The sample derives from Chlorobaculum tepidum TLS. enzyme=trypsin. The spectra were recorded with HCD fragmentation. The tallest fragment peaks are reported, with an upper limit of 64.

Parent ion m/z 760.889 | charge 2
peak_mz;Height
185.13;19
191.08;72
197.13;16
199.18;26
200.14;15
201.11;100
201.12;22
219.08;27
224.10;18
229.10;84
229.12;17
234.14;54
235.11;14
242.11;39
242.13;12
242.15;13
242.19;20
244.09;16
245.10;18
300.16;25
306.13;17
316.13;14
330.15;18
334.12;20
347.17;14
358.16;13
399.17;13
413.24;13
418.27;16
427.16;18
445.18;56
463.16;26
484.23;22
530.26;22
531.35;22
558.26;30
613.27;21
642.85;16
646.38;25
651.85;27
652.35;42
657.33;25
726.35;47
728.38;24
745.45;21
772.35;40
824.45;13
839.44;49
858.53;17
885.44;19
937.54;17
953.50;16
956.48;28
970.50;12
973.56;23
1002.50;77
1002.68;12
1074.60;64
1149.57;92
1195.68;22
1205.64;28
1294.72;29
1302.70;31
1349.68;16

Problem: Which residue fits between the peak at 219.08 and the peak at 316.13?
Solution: The residue mass of proline (P) is 97.05, which matches the gap of 97.05.

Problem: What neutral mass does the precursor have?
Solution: 1519.763 Da; that is (m/z − 1.00728) times 2.

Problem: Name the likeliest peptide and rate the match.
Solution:
1) SMPMTDIVDLALKS: 99%

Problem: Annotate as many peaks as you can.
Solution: 191.08 is a2; 219.08 is b2; 234.14 is y2; 300.16 is int(DLA); 316.13 is b3; 330.15 is int(PMT); 413.24 is int(DLAL); 418.27 is y4; 445.18 is int(PMTD); 531.35 is y5; 558.26 is int(PMTDI); 642.85 is y12-18^2; 646.38 is y6; 651.85 is y12^2; 652.35 is y12^2 M+1; 657.33 is int(PMTDIV); 745.45 is y7; 858.53 is y8; 973.56 is y9; 1074.60 is y10; 1205.64 is y11; 1302.70 is y12

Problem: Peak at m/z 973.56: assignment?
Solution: m/z 973.56 is identified as y9, representing the last 9 residues (DIVDLALKS), charge 1+.